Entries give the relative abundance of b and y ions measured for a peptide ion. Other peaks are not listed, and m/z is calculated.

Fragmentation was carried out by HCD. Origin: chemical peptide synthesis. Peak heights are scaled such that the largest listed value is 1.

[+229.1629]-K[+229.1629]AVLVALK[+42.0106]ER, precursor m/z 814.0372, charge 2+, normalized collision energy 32
175.119 ... 1.00 "y_1"
304.162 ... 0.10 "y_2"
474.267 ... 0.07 "y_3"
485.347 ... 0.39 "b_5 2+"
520.865 ... 0.65 "b_6 2+"
577.407 ... 0.41 "b_7 2+"
587.351 ... 0.10 "y_4"
587.428 ... 0.63 "b_1"
658.465 ... 0.20 "b_2"
662.460 ... 0.49 "b_8 2+"
726.981 ... 0.44 "b_9 2+"
757.534 ... 0.28 "b_3"
870.618 ... 0.34 "b_4"
969.686 ... 0.47 "b_5"
1153.807 ... 0.25 "b_7"
1323.913 ... 0.09 "b_8"
1452.955 ... 0.35 "b_9"

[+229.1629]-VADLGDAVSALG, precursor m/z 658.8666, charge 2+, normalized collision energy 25
189.123 ... 0.28 "y_2"
260.160 ... 0.05 "y_3"
347.193 ... 0.08 "y_4"
515.303 ... 0.10 "b_3"
628.387 ... 0.10 "b_4"
685.408 ... 0.05 "b_5"
800.435 ... 0.48 "b_6"
871.472 ... 1.00 "b_7"
970.541 ... 0.38 "b_8"
1057.573 ... 0.12 "b_9"
1128.610 ... 0.33 "b_10"

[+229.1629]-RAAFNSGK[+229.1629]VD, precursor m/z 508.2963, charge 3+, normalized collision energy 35
134.045 ... 0.13 "y_1"
193.639 ... 0.20 "b_1 2+"
229.158 ... 0.07 "b_2 2+"
233.113 ... 0.33 "y_2"
264.676 ... 0.13 "b_3 2+"
338.211 ... 0.20 "b_4 2+"
395.232 ... 0.80 "b_5 2+"
438.748 ... 0.40 "b_6 2+"
467.259 ... 0.27 "b_7 2+"
528.346 ... 0.20 "b_3"
590.371 ... 0.33 "y_3"
645.888 ... 0.53 "b_8 2+"
647.393 ... 1.00 "y_4"
734.425 ... 0.80 "y_5"
789.457 ... 0.13 "b_5"
848.468 ... 0.33 "y_6"
933.510 ... 0.07 "b_7"

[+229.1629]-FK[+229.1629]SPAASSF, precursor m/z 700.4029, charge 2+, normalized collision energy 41
166.086 ... 0.29 "y_1"
253.118 ... 0.19 "y_2"
340.150 ... 0.02 "y_3"
377.239 ... 0.31 "b_1"
459.794 ... 0.07 "b_4 2+"
495.313 ... 1.00 "b_5 2+"
530.831 ... 0.44 "b_6 2+"
574.347 ... 0.20 "b_7 2+"
579.277 ... 0.08 "y_6"
617.863 ... 0.04 "b_8 2+"
666.309 ... 0.01 "y_7"
734.497 ... 0.18 "b_2"
821.529 ... 0.13 "b_3"
989.618 ... 0.10 "b_5"
1023.567 ... 0.05 "y_8"
1147.688 ... 0.02 "b_7"